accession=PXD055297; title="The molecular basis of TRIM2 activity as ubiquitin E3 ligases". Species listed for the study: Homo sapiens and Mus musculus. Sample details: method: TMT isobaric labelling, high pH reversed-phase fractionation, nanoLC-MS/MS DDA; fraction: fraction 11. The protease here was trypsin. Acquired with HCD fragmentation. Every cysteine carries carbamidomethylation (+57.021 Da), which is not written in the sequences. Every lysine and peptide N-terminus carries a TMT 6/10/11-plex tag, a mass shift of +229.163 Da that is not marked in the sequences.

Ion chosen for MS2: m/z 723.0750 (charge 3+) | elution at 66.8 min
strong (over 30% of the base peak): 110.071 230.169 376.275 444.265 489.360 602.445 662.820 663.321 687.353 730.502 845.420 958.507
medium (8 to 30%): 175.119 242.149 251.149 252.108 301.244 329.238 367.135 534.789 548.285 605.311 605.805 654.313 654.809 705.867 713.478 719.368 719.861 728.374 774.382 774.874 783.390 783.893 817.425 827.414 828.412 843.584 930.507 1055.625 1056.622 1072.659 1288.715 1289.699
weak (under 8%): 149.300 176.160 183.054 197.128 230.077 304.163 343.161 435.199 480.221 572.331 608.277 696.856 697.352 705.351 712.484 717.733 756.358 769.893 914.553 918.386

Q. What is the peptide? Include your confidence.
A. VDQDSALHNDLQILK
Est. probability: 99%

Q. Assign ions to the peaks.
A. {"y1": 376.275, "y2": 489.360, "y3": 602.445, "y4": 730.502, "y5": 843.584, "y7": 1072.659, "b1": 329.238, "b2": 444.265, "b4": 687.353, "b5": 774.382, "b6": 845.420, "b7": 958.507, "b8++": 548.285, "b9++": 605.311, "b10++": 662.820, "b11++": 719.368, "b12++": 783.390, "y4-NH3": 713.478, "y7-NH3": 1055.625, "b6-H2O": 827.414, "b10-NH3++": 654.313, "b12-NH3++": 774.874, "a1": 301.244, "a6": 817.425, "a7": 930.507, "internal ND": 230.077, "internal LQ": 242.149, "internal LH": 251.149, "internal HN": 252.108, "internal NDL": 343.161, "internal HND": 367.135, "internal LHND": 480.221, "imm H": 110.071, "whole tag": 230.169, "b10-NH3++ isotope": 654.809, "b10++ isotope": 663.321, "b6-H2O isotope": 828.412, "y7-NH3 isotope": 1056.622}

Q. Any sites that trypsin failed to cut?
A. Count: 0.

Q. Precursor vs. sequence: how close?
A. Computed m/z 723.0756, giving -0.9 ppm error.

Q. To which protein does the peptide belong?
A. Ubiquitin-conjugating enzyme E2 Q1 (UBE2Q1, Q7Z7E8, Homo sapiens), residues 293 to 307; the same sequence is also encoded elsewhere (other genes: 1).

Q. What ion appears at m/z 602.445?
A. m/z 602.445, ion y3, the last 3 residues (ILK), charge 1+.